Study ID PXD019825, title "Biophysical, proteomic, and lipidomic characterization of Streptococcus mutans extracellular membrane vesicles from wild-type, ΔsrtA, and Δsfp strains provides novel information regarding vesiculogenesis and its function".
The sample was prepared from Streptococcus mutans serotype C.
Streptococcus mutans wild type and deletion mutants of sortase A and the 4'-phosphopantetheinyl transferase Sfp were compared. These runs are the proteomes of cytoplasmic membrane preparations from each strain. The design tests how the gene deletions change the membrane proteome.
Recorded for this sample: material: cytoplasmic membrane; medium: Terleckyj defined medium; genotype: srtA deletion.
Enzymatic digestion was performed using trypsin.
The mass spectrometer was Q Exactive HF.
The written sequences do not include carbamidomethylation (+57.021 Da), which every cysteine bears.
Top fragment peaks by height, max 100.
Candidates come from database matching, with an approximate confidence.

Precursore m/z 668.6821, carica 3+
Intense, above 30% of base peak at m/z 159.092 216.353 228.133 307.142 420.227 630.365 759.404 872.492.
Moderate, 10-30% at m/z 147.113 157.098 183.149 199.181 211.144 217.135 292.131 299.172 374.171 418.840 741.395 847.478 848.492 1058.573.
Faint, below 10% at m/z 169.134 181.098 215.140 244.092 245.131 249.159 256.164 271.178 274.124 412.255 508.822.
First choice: GVAALYQNEWIEPILCK (99%)
Formula: C92H142N22O26S
Theoretical neutral mass: 2003.0186 Da
Precursor error: +2.9 ppm
Protein: ATP-binding protein (SMU_683, Q8DV33)
Taxon: Streptococcus mutans
Marked peaks: y1 = 147.113; b2 = 157.098; immonium W = 159.092; internal PI-CO = 183.149; internal PI = 211.144; b3 = 228.133; internal NE = 244.092; internal AAL = 256.164; a4 = 271.178; internal LC = 274.124; internal YQ = 292.131; b4 = 299.172; y2 = 307.142; b5 = 412.255; y3 = 420.227; y5 = 630.365; y6-H2O = 741.395; y6 = 759.404; y7 = 872.492; y8 = 1058.573